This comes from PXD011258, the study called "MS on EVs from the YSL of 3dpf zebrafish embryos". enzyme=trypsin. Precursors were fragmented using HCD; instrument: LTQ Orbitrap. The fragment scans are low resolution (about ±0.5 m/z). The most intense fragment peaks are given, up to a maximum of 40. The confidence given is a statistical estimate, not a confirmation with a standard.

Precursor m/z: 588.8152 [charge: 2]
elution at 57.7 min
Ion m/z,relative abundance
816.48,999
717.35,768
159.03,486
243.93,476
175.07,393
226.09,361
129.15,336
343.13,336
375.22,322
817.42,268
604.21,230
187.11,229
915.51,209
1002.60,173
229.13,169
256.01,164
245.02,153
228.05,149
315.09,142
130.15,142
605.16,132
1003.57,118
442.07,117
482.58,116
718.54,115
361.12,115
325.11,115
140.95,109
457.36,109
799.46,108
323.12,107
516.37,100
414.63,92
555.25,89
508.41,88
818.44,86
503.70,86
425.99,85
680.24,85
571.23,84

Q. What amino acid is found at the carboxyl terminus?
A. R, that is, arginine.

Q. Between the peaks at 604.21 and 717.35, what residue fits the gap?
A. The residue matching the gap of 113.14 is leucine or isoleucine (L/I), residue mass 113.08.

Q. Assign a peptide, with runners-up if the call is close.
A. SSSVVLNDLSR, probability 0.99

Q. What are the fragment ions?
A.
375.22 y3
604.21 y5
717.35 y6
816.48 y7
1002.60 y9
361.12 b4
799.46 y7-NH3
343.13 b4-H2O
555.25 b6-H2O
175.07 y1 or b2
915.51 y8 or b9
718.54 y6 iso1
817.42 y7 iso1
1003.57 y9 iso1